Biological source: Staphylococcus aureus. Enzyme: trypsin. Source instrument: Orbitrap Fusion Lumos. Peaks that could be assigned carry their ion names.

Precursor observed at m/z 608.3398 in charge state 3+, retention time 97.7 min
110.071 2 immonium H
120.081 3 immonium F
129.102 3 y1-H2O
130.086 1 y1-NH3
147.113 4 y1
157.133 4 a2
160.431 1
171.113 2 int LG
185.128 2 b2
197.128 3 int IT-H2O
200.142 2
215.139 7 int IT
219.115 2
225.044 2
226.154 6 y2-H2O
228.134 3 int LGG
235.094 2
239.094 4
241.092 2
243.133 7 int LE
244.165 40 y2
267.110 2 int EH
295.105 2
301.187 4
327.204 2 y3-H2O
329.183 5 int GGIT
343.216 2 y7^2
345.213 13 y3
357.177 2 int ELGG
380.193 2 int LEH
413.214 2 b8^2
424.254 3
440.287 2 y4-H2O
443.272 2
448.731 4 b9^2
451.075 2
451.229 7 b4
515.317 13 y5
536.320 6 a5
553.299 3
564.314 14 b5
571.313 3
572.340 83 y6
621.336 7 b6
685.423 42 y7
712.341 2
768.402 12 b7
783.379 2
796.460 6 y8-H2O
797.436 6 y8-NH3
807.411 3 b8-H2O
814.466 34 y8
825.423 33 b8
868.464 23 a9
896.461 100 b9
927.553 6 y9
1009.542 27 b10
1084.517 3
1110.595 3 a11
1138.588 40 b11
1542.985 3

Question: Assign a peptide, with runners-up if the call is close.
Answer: ALEHLGFGALELGGITPK (prob. 0.99)

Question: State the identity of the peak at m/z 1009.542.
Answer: The signal at m/z 1009.542 corresponds to b10, namely the first 10 residues (ALEHLGFGAL), charge 1+.